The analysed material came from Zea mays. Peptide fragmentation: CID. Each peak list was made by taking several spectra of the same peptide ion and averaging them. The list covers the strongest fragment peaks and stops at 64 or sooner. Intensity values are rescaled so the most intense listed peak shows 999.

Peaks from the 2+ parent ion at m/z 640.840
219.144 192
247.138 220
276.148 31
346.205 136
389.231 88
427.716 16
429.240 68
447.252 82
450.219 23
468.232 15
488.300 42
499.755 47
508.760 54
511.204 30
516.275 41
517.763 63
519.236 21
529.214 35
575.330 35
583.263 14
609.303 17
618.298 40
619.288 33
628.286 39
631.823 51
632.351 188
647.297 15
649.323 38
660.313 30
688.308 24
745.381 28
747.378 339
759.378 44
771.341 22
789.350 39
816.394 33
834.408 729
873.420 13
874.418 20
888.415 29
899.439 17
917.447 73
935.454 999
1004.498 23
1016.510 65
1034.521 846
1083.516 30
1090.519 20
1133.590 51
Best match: FVVTSN(+0.98)GSVLEK (prob. 99%)
Mods: deamidation on N6
Order not shown by the fragments: E11-K12
Peak labels: a2+ at 219.144, b2+ at 247.138, y2+ at 276.148, b3+ at 346.205, y3+ at 389.231, b4-H2O+ at 429.240, b4+ at 447.252, y9++ at 468.232, y4+ at 488.300, y10-H2O++ at 508.760, b5-H2O+ at 516.275, y10++ at 517.763, y5+ at 575.330, p-H2O++ at 631.823, y6+ at 632.351, y7+ at 747.378, y8-H2O+ at 816.394, y8+ at 834.408, b9-H2O+ at 874.418, y9-H2O+ at 917.447, y9+ at 935.454, y10-H2O+ at 1016.510, y10+ at 1034.521, y11+ at 1133.590